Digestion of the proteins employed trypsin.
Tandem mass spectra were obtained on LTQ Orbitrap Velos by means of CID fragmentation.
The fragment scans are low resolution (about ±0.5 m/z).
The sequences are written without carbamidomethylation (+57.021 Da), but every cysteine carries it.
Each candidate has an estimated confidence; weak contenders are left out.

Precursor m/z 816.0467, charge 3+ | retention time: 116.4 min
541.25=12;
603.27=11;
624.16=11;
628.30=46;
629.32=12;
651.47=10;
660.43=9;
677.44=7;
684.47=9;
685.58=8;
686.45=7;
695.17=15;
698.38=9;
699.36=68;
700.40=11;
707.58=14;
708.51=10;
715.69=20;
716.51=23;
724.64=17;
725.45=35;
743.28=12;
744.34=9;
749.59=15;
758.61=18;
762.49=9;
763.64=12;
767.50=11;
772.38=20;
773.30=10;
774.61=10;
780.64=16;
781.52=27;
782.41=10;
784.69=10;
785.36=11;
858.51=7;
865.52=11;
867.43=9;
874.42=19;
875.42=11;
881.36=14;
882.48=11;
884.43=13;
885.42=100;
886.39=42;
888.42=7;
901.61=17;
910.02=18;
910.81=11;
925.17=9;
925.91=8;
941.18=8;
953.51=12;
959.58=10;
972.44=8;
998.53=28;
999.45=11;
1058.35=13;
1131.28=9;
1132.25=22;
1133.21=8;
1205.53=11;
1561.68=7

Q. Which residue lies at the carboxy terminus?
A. Arginine [R].

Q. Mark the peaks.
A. 541.25 y4, 628.30 y5 +S, 699.36 y6 +A, 885.42 y7 +W, 998.53 y8 +I, 925.91 y15^2, 743.28 b6, 1058.35 b9 +SEV, 1205.53 b10 +M(+15.99), 603.27 b10^2, 660.43 b11^2 +N, 724.64 b12^2 +E, 1561.68 b13 +I, 781.52 b13^2, 874.42 b14^2 +W, 910.02 b15^2 +A, 953.51 b16^2 +S, 867.43 y7-18, 651.47 b11-18^2, 865.52 b14-18^2, 629.32 y5+i, 700.40 y6+i, 886.39 y7+i, 999.45 y8+i

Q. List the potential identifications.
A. ELHSEFSEVM(+15.99)NEIWASDQIR(+10.01)
Confidence: 0.99
Other candidates: n/a

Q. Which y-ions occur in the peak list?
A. y4, y5, y6, y7, y8 and y15.

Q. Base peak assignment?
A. The ion observed at m/z 885.42 is y7. It represents the last 7 residues (WASDQIR), charge 1+.

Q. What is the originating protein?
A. Trifunctional enzyme subunit alpha, mitochondrial (HADHA, P40939), residues 67 to 86.

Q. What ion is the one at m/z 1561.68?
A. For m/z 1561.68, the assignment is b13: the first 13 residues (ELHSEFSEVMNEI), charge 1+.